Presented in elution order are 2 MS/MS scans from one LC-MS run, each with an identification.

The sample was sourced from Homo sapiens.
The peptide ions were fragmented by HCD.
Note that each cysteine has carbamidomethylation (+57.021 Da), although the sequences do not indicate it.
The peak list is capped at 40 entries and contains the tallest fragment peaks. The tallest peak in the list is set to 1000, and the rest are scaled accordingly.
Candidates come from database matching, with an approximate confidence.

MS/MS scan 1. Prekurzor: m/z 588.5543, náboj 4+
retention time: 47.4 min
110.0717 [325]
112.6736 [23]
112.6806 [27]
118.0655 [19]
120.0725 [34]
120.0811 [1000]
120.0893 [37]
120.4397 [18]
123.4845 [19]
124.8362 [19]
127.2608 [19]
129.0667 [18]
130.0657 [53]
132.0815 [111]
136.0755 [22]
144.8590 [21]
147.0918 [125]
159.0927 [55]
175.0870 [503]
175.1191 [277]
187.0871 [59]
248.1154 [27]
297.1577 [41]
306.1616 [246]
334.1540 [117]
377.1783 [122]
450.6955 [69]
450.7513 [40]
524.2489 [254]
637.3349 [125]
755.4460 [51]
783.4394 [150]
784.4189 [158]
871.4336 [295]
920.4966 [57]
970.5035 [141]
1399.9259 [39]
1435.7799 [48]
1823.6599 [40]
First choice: FWSLRPESLHQVSFLFSDR
Estimated probability: 90%
Protein: Catalase (CAT, P04040)
Order not fixed by the main ion series: F1-W2, S3-Q11, S17-D18
Fragment assignments: 110.07 is imm H, 120.08 is imm F, 159.09 is imm W, 175.12 is y1+, 306.16 is a2+, 334.15 is b2+, 377.18 is y3+, 524.25 is y4+, 637.33 is y5+, 784.42 is b13++, 871.43 is y7+, 970.50 is y8+

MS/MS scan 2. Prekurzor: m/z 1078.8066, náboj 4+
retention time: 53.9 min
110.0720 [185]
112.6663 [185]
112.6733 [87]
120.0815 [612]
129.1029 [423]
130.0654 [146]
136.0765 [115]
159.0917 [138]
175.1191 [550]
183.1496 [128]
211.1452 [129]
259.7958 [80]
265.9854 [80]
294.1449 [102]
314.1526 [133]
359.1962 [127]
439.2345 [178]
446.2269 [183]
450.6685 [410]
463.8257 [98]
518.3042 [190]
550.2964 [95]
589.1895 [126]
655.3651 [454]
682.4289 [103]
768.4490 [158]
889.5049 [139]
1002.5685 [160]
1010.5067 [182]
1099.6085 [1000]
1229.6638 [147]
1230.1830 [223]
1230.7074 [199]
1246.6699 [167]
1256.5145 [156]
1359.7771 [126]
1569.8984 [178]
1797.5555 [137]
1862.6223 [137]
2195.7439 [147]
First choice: KFYTEDGNWDLVGNNTPIFFIRDPILFPSFIHSQKR
Estimated probability: 90%
Protein: Catalase (CAT, P04040)
Order not fixed by the main ion series: K1-Y3, T4-D10, L11-D23, P24-L26, P28-F30, S33-K35
Fragment assignments: 110.07 is imm H, 120.08 is imm F, 136.08 is imm Y, 159.09 is imm W, 175.12 is y1+, 183.15 is internal PI-CO, 211.15 is internal PI, 439.23 is b3+, 518.30 is y4+, 655.37 is y5+, 768.45 is y6+, 1099.61 is y9+, 1246.67 is y10+, 1256.51 is b10+, 1569.90 is y13+